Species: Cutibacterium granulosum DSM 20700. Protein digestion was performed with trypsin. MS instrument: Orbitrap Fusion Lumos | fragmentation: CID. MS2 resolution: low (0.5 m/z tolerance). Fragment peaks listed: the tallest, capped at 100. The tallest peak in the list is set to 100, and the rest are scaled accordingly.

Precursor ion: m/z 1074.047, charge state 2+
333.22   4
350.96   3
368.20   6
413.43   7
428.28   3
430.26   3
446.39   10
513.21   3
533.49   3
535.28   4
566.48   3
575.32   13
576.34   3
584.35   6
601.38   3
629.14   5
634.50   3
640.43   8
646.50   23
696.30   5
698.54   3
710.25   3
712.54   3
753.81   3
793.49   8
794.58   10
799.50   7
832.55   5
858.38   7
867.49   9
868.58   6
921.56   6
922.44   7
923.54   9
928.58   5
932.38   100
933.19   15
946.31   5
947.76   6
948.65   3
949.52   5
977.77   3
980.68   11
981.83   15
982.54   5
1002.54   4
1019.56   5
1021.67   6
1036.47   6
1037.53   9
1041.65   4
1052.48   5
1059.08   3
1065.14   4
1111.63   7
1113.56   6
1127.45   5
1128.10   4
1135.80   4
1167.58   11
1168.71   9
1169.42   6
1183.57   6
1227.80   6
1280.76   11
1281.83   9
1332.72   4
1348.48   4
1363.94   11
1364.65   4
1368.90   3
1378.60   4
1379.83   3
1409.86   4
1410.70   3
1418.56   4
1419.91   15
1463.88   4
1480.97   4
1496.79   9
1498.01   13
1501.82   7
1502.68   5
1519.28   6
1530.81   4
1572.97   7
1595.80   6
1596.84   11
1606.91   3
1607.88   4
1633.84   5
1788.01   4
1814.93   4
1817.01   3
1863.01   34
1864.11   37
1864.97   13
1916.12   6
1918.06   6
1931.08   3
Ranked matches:
1) NAVPGIVSEIMDQFAELTGR: 0.99
Modified residues: none; Formula: C93H151N25O31S; Bond coverage: 15 of 19; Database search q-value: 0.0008; Precursor neutral mass: 2146.079 Da; Order taken from the database: N1-A2, P4-I6, G19-R20
Fragment matches: 333.22 y3, 446.39 y4, 575.32 y5, 646.50 y6, 793.49 y7, 921.56 y8, 1036.47 y9, 1167.58 y10, 584.35 y10(2+), 1280.76 y11, 1409.86 y12, 1496.79 y13, 1595.80 y14, 1863.01 y17, 932.38 y17(2+), 981.83 y18(2+), 867.49 b9, 980.68 b10, 1111.63 b11, 1501.82 b14, 1572.97 b15, 1814.93 b17, 1916.12 b18, 428.28 y4-H2O, 1019.56 y9-NH3, 535.28 b6-NH3, 634.50 b7-NH3, 1065.14 precursor-H2O(2+), 576.34 y5 iso1, 868.58 b9 iso1, 1168.71 y10 iso1, 1281.83 y11 iso1, 1410.70 y12 iso1, 1502.68 b14 iso1, 1864.11 y17 iso1